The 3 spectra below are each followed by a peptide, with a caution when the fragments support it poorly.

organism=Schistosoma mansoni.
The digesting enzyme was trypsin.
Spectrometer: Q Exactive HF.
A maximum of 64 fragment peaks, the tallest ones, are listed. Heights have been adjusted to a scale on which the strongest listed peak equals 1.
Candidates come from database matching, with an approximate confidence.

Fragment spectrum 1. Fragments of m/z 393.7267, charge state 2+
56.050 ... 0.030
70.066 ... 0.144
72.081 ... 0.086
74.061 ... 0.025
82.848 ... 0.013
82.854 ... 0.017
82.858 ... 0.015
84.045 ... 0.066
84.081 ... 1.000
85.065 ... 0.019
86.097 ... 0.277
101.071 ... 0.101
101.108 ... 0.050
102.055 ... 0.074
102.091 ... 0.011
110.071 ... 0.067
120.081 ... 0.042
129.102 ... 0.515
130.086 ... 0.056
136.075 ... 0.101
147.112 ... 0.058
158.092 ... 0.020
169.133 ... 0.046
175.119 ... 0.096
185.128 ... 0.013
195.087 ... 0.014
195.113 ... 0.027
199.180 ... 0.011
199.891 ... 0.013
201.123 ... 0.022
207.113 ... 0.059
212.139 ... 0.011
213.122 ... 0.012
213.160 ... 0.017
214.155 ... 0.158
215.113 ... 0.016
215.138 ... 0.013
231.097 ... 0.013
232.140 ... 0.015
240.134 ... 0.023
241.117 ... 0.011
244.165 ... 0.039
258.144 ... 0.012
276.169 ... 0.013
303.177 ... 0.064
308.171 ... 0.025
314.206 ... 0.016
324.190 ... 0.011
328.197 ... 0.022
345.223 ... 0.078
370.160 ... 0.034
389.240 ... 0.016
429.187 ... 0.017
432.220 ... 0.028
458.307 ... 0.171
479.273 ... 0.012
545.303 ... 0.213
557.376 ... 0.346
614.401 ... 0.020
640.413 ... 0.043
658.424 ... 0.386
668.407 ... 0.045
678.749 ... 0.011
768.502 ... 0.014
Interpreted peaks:
mz,ion
175.119,y1 +R
432.220,y3 +QE
545.303,y4 +I
185.128,b2 +AL
158.092,y1-NH3
214.155,a3
84.045,imm(E-H2O)
86.097,imm(L/I)
101.071,imm(Q)
102.055,imm(E)
ID: ALGIQER (65%)
Further peaks fit a co-eluting peptide: KTVLLGR (2+), giving y2 232.140, y3 345.223, y4 458.307, y5 557.376, y6 658.424

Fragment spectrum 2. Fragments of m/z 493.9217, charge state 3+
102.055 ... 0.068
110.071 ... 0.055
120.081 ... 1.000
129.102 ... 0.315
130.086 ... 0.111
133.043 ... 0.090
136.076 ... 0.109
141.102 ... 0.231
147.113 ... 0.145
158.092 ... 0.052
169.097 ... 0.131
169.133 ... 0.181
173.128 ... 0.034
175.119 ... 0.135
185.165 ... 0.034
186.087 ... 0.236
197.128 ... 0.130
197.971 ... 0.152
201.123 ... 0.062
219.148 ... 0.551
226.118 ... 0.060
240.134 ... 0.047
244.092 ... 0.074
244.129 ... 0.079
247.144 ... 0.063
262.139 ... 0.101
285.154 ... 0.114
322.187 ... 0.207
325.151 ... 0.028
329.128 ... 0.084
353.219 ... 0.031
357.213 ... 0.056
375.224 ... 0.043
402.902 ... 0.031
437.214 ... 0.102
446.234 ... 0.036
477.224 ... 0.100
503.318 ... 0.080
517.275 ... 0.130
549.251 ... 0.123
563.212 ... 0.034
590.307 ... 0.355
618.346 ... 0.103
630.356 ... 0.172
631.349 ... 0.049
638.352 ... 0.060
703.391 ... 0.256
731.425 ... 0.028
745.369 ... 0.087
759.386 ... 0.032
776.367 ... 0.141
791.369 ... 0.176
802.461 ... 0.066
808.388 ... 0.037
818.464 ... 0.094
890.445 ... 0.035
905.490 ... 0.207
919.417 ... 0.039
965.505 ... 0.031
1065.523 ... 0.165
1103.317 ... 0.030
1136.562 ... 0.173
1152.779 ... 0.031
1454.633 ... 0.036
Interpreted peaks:
mz,ion
147.113,y1 +K
262.139,y2 +D
375.224,y3 +L
503.318,y4 +K
618.346,y5 +D
731.425,y6 +I
818.464,y7 +S
905.490,y8 +S
1065.523,y9 +C[Carbamidomethyl]
1136.562,y10 +A
247.144,b2 +FV
129.102,y1-H2O
130.086,y1-NH3
244.129,y2-H2O
357.213,y3-H2O
219.148,a2
329.128,PAC[Carbamidomethyl] internal
120.081,imm(F)
133.043,imm(C(cam))
ID: FVPAC[Carbamidomethyl]SSIDKLDK (99%)
Further peaks fit a co-eluting peptide: ANVILMGNR (2+), giving y1 175.119, b2 186.087, b3 285.154, y4 477.224, y5 590.307, y6 703.391, y7 802.461

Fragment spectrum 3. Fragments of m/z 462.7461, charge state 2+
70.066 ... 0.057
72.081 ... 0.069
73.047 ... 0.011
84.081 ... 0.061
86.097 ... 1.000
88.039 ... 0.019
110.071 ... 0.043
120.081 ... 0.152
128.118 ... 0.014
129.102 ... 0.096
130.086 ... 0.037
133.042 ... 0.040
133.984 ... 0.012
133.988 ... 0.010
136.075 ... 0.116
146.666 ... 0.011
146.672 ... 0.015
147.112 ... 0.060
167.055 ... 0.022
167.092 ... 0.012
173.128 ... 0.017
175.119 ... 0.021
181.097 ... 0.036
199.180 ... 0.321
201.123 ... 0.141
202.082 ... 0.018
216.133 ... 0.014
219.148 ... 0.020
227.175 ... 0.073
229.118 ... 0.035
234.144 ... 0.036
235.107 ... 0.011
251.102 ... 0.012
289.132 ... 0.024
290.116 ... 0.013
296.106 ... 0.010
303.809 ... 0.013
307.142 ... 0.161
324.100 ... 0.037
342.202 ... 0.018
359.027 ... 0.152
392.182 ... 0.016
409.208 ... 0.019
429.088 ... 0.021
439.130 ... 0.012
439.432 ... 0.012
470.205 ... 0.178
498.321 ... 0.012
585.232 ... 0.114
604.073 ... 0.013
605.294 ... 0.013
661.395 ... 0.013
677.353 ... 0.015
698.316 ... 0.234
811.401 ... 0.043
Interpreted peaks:
mz,ion
147.112,y1 +K
307.142,y2 +C[Carbamidomethyl]
470.205,y3 +Y
585.232,y4 +D
698.316,y5 +L
811.401,y6 +L
227.175,b2 +LL
129.102,y1-H2O
130.086,y1-NH3
289.132,y2-H2O
290.116,y2-NH3
199.180,a2
201.123,LD-CO internal
229.118,LD internal
296.106,YC[Carbamidomethyl]-CO internal
324.100,YC[Carbamidomethyl] internal
342.202,LLD internal
392.182,LDY internal
439.130,DYC[Carbamidomethyl] internal
84.081,imm(K-NH3)
86.097,imm(L/I)
88.039,imm(D)
133.042,imm(C(cam))
136.075,imm(Y)
ID: LLLDYC[Carbamidomethyl]K (99%)